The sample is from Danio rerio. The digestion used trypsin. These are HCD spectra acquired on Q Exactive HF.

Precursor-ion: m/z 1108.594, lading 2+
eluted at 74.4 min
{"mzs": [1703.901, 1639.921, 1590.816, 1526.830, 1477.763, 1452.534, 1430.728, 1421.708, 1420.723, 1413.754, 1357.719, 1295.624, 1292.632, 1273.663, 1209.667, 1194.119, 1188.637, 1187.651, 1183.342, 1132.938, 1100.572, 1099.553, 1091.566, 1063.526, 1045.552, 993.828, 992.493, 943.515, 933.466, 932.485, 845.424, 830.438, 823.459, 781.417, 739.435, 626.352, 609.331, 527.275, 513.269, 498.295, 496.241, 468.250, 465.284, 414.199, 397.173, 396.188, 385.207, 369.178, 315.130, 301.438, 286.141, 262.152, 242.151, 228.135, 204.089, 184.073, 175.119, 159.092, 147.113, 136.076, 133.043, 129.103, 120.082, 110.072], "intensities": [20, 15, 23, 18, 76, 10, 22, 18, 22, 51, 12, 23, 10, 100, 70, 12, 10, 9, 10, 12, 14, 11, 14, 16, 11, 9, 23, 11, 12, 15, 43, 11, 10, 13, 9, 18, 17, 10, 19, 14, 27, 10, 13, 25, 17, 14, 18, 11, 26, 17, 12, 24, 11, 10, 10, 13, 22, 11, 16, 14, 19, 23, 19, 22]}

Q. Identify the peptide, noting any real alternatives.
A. QADVVLLGFPLAFPM[Oxidation]SPEIR
Assignment confidence: firm, 99%

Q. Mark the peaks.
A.
- y1+ +R, 175.12
- y7+, 845.42
- y8+ +F, 992.49
- y9+ +A, 1063.53
- y11+ +PL, 1273.66
- y12+ +F, 1420.72
- y13+ +G, 1477.76
- y14+ +L, 1590.82
- y15+ +L, 1703.90
- b3+ +QAD, 315.13
- b4+ +V, 414.20
- b5+ +V, 513.27
- b6+ +L, 626.35
- b7+ +L, 739.44
- b9+ +GF, 943.52
- y7-CH4SO+, 781.42
- y11-CH4SO+, 1209.67
- y13-CH4SO+, 1413.75
- y14-CH4SO+, 1526.83
- y15-CH4SO+, 1639.92
- b4-H2O+, 396.19
- b4-NH3+, 397.17
- b5-NH3+, 496.24
- b6-NH3+, 609.33
- int ADV, 286.14
- int ADVV, 385.21
- imm F, 120.08

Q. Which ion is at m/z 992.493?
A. Peak m/z 992.493 -> y8+: the last 8 residues (FPMSPEIR), charge 1+.

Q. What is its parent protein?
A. Protein-glucosylgalactosylhydroxylysine glucosidase (pgghg, A0JMP0), residues 457 to 476.

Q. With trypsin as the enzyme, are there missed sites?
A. None were missed.

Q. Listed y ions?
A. y1, y7, y8, y9, y11, y12, y13, y14 and y15.